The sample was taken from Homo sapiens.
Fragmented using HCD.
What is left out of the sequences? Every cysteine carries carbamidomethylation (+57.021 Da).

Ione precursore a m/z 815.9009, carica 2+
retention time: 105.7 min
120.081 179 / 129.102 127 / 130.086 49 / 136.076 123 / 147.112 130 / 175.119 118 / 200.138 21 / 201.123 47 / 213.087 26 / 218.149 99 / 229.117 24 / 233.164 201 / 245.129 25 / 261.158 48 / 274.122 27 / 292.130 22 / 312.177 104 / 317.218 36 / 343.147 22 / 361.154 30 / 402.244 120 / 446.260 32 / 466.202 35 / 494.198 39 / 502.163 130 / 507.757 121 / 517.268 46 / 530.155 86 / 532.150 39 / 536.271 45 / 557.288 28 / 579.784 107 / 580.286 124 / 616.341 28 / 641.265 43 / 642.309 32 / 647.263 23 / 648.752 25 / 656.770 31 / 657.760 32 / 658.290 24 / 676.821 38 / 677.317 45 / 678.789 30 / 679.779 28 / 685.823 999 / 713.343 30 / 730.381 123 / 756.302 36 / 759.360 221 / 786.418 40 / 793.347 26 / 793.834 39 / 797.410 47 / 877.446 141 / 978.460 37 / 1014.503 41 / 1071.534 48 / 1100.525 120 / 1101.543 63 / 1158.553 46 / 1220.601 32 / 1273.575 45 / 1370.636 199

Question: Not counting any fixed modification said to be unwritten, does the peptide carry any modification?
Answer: The answer is no.

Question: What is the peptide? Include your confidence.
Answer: IFPDSGHFNVDNIR (firm)

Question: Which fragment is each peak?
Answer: [(175.119, "y1"), (402.244, "y3"), (517.268, "y4"), (616.341, "y5"), (730.381, "y6"), (877.446, "y7"), (1014.503, "y8"), (507.757, "y8^2"), (1071.534, "y9"), (536.271, "y9^2"), (1158.553, "y10"), (579.784, "y10^2"), (1273.575, "y11"), (1370.636, "y12"), (685.823, "y12^2"), (759.360, "y13^2"), (261.158, "b2"), (676.821, "y12-H2O^2"), (677.317, "y12-NH3^2"), (233.164, "a2"), (213.087, "int PD"), (245.129, "int FP"), (494.198, "int PDSGH"), (641.265, "int PDSGHF"), (120.081, "imm. F"), (580.286, "y10^2 iso1")]

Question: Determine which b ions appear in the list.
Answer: b2.